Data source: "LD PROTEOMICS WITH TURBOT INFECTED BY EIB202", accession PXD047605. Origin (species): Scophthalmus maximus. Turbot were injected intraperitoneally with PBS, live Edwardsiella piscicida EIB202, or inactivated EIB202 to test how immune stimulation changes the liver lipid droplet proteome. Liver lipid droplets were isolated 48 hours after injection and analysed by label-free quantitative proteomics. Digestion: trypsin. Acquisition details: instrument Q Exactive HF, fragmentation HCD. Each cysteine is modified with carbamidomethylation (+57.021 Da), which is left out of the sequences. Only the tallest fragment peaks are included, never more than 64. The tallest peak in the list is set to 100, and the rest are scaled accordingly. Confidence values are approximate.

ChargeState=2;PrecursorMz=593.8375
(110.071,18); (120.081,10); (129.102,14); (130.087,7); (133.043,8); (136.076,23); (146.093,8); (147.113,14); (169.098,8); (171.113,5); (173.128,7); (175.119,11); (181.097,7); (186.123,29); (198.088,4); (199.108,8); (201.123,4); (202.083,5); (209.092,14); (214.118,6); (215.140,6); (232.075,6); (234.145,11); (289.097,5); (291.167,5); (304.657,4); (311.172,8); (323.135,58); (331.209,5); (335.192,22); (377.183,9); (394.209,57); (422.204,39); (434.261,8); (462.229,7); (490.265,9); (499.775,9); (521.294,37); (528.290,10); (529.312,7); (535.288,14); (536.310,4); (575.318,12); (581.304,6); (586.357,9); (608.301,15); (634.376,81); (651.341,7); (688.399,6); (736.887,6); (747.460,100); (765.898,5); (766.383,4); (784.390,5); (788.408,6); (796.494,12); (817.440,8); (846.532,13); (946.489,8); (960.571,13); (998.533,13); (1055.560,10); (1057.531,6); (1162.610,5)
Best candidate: EPNVILSVTSK (confidence 0.99)
Calculated monoisotopic mass: 1185.6605 Da | Precursor mass error: -0.0 ppm | Share of listed intensity explained: 57% | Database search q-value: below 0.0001
Interpreted peaks:
mz,ion
129.102,y(1)-H2O
130.087,y(1)-NH3
147.113,y(1)
173.128,int(LS-CO)
186.123,int(NV-CO)
199.108,a(2)
201.123,int(LS)
209.092,b(2)-H2O
214.118,int(NV)
234.145,y(2)
311.172,int(PNV)
323.135,b(3)-H2O
335.192,y(3)
422.204,b(4)-H2O
434.261,y(4)
521.294,y(5)
529.312,y(10)++
535.288,b(5)-H2O
634.376,y(6)
747.460,y(7)
846.532,y(8)
960.571,y(9)
Probably mixed in: ELEEILSAER, charge 2, m/z 594.81; its peaks: y(1) 175.119, y(4) 462.229, y(5) 575.318, y(6) 688.399, y(7) 817.440, y(8) 946.489